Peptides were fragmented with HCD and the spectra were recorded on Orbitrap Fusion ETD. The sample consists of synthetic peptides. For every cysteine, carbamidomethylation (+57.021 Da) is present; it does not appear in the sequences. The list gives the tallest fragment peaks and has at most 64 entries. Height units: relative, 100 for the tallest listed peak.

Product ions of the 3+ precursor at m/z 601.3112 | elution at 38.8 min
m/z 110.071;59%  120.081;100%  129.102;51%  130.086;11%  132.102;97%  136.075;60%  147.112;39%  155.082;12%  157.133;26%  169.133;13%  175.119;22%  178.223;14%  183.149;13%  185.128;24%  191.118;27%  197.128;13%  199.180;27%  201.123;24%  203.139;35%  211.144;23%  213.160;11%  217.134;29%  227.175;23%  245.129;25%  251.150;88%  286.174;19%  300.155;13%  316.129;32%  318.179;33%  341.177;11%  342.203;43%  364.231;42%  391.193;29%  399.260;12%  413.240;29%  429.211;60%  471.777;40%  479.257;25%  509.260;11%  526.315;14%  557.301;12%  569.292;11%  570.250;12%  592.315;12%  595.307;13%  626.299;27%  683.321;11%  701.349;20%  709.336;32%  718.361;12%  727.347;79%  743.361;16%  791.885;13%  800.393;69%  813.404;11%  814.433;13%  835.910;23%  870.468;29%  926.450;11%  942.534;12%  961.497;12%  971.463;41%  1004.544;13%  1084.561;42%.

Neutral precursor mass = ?
Result 1800.912 Da; calc: (m/z − 1.00728) × 3.

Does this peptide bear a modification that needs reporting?
Yes, oxidation on M5.

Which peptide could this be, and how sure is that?
LHIDM[Oxidation]TPFLKESGNAL, 99%

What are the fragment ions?
| m/z | ion |
|---|---|
| 120.08 | imm. F |
| 132.10 | y1 |
| 251.15 | b2 |
| 727.35 | b6 |
| 800.39 | b14++ |
| 110.07 | imm. H |
| 364.23 | b3 |
| 1084.56 | b9 |
| 971.46 | b8 |
| 203.14 | y2 |
| 709.34 | b6-H2O |
| 217.13 | PF-CO internal |
| 626.30 | b5 |
| 245.13 | PF internal |
| 479.26 | b4 |
| 185.13 | y2-H2O |
| 835.91 | b15++ |
| 701.35 | y7-NH3 |
| 743.36 | b13++ |
| 300.16 | y3-NH3 |
| 595.31 | precursor-H2O+++ |
| 791.89 | b14-NH3++ |
| 814.43 | y8-NH3 |
| 718.36 | y7 |
| 961.50 | y9-NH3 |

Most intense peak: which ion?
The signal at m/z 120.081 is annotated imm. F: the immonium ion of phenylalanine.

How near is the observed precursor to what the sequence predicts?
Expected m/z 601.3100; deviation +2.1 ppm.

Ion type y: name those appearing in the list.
y1, y2 and y7.